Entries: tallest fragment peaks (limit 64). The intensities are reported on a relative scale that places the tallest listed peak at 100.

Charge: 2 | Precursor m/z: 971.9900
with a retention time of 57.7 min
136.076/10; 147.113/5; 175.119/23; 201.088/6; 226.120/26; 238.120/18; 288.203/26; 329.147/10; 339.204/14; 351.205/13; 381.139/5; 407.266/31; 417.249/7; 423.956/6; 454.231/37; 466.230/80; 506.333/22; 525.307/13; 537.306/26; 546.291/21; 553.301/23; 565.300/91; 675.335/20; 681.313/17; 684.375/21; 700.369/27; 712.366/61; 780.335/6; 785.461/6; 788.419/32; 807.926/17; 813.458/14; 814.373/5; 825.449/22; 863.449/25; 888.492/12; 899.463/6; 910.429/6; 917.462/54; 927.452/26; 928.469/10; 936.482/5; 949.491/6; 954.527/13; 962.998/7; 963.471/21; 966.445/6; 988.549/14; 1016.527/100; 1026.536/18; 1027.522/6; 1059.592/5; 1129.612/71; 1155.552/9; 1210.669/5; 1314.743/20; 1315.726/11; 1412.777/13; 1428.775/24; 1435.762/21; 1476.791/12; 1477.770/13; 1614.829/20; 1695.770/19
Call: AEQGENK[Carbamidomethyl]IVELEEELR, highly likely, 90%
Formula: C81H135N23O32; Precursor mass error: +0.6 ppm; Intensity explained: 43%; Bond coverage: 14 of 15; Residues the ladder does not order: G4-E5
Identified fragments:
* 175.119 = y_1+
* 201.088 = b_2+
* 288.203 = y_2+
* 329.147 = b_3+
* 417.249 = y_3+
* 546.291 = y_4+
* 675.335 = y_5+
* 788.419 = y_6+
* 807.926 = y_13++
* 814.373 = b_7+
* 863.449 = y_14-NH3++
* 899.463 = y_7-H2O+
* 910.429 = b_8-NH3+
* 917.462 = y_7+
* 927.452 = b_8+
* 936.482 = y_15++
* 962.998 = precursor-H2O++
* 963.471 = precursor-NH3++
* 1016.527 = y_8+
* 1026.536 = b_9+
* 1129.612 = y_9+
* 1155.552 = b_10+
* 1314.743 = y_10+
* 1428.775 = y_11+
* 1614.829 = y_13+

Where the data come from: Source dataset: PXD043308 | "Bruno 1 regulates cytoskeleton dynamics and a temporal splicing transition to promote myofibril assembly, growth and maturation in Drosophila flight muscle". Material from Drosophila melanogaster was analysed. Sample details: material: flight muscle. Digestion protease: trypsin. The instrument in this experiment was Q Exactive HF; ions were fragmented by HCD.